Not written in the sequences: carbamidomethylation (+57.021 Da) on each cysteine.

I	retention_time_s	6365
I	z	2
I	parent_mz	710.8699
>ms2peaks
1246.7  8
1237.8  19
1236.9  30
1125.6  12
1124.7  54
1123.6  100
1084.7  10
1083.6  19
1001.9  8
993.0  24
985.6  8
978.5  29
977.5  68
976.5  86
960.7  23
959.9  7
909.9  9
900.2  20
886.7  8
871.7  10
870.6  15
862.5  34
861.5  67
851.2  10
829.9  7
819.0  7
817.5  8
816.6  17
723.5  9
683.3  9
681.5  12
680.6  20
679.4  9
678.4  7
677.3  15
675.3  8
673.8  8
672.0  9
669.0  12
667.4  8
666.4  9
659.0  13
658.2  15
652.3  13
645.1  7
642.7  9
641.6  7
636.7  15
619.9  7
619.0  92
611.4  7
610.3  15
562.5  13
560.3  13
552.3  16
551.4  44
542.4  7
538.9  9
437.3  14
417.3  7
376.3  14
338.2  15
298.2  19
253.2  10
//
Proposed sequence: ALLFDYFNVYR [secure, 99%]
Mods: none | Monoisotopic mass: 1419.7187 Da | Matched intensity: 59% | Bonds covered: 10 of 10 | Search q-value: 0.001 | Measured neutral mass: 1419.725 Da | Order taken from the database: none
Annotated peaks: 338.2 y(2) | 437.3 y(3) | 551.4 y(4) | 861.5 y(6) | 976.5 y(7) | 1123.6 y(8) | 562.5 y(8)^2 | 619.0 y(9)^2 | 675.3 y(10)^2 | 298.2 b(3) | 560.3 b(5) | 723.5 b(6) | 870.6 b(7) | 1083.6 b(9) | 1246.7 b(10) | 542.4 b(5)-H2O | 417.3 a(4) | 552.3 y(4)+i | 862.5 y(6)+i | 871.7 b(7)+i | 977.5 y(7)+i | 1084.7 b(9)+i | 1124.7 y(8)+i

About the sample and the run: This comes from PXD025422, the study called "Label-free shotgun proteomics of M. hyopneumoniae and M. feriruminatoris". Species listed for the study: Mesomycoplasma hyopneumoniae 232 and Mycoplasma feriruminatoris. The enzyme used for digestion was trypsin. Data were collected with CID fragmentation on LTQ Orbitrap Velos. The fragment scans are low resolution (about ±0.5 m/z).